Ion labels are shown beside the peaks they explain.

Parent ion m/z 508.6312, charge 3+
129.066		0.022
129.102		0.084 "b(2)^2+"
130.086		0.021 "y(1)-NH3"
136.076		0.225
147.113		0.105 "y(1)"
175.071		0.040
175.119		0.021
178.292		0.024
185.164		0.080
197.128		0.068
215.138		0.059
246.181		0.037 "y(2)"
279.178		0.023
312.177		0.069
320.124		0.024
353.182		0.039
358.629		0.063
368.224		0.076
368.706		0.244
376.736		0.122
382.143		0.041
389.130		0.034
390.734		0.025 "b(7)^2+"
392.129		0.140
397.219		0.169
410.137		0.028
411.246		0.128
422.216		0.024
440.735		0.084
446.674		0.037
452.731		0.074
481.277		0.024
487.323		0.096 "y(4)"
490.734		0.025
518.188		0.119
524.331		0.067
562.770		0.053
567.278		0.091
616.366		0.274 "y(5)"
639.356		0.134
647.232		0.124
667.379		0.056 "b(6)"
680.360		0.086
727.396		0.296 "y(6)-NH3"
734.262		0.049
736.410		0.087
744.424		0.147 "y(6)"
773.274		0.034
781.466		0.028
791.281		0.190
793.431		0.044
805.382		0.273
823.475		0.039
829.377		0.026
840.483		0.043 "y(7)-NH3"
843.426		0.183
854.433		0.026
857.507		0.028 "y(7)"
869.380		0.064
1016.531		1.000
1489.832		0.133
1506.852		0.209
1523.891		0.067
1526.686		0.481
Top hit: KKVEAQ(-17.03)LQELQVK - 65%
Measured neutral mass: 1522.872 Da

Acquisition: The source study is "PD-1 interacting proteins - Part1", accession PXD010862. The sample under study is from Mus musculus. Recorded for this sample: material: CD4+ effector T cells; extract: Strep-Tactin affinity purification of PD-1 complexes. The sample was digested using trypsin. Instrument of acquisition: Orbitrap Fusion Lumos. Fragment peaks have been charge-reduced to 1+ wherever their charge could be determined.